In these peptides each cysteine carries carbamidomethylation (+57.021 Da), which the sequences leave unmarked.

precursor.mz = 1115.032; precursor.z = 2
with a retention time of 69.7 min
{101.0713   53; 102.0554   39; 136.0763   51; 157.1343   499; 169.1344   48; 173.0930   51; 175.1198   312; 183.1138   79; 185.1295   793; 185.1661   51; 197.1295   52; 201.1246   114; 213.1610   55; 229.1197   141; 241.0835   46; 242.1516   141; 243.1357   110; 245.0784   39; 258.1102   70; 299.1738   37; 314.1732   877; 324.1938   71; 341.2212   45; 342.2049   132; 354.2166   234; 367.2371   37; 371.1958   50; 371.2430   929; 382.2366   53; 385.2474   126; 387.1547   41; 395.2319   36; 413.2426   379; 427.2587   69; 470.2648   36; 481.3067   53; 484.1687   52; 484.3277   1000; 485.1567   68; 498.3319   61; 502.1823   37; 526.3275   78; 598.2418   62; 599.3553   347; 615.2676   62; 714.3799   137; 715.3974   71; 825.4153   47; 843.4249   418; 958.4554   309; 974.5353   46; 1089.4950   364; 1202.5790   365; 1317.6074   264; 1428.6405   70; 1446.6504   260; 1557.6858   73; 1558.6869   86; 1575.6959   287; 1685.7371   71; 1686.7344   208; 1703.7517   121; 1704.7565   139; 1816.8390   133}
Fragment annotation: y1 +R = 175.1198; y3 +PV = 371.2430; y4 +I = 484.3277; y5 +D = 599.3553; y6 +D = 714.3799; y7 +E = 843.4249; y8 +D = 958.4554; y9 +M = 1089.4950; y10 +L = 1202.5790; y11 +D = 1317.6074; y12 +E = 1446.6504; y13 +E = 1575.6959; y14 +Q = 1703.7517; y15 +L = 1816.8390; b2 +AL = 185.1295; b3 +E = 314.1732; b4 +V = 413.2426; b5 +L = 526.3275; y3-17 = 354.2166; y7-18 = 825.4153; y12-18 = 1428.6405; y13-18 = 1557.6858; y14-18 = 1685.7371; y14-17 = 1686.7344; b4-18 = 395.2319; a2 = 157.1343; a4 = 385.2474; a5 = 498.3319; int. PV-28 = 169.1344; int. VL-28 = 185.1661; int. PV = 197.1295; int. EV-28 = 201.1246; int. VL = 213.1610; int. EV = 229.1197; int. LQ = 242.1516; int. LE = 243.1357; int. ED = 245.0784; int. QE = 258.1102; int. LEV-18 = 324.1938; int. VLQ = 341.2212; int. LEV = 342.2049; int. LQE = 371.1958; int. QEE = 387.1547; int. EVLQ = 470.2648; int. QEED = 502.1823; Imm-Q = 101.0713; Imm-E = 102.0554; y13-18 iso1 = 1558.6869; y14 iso1 = 1704.7565
ID: ALEVLQEEDLMDEDDIPVR
Probability correct: 99%
Other candidates: none
Mods: none; Formula: C94H153N23O37S; Matched intensity: 92%; Bond coverage: 16 of 18; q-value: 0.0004; Protein match: Complement C4-B-like (LOC113927201, A0A6J2DQU4); Residues: 755-773; Order not fixed by the main ion series: A1-L2, P17-V18

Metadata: The sample was obtained from Zalophus californianus. Conditions of this sample: material: plasma, undepleted. Protease used: trypsin. Instrument used: Orbitrap Fusion Lumos.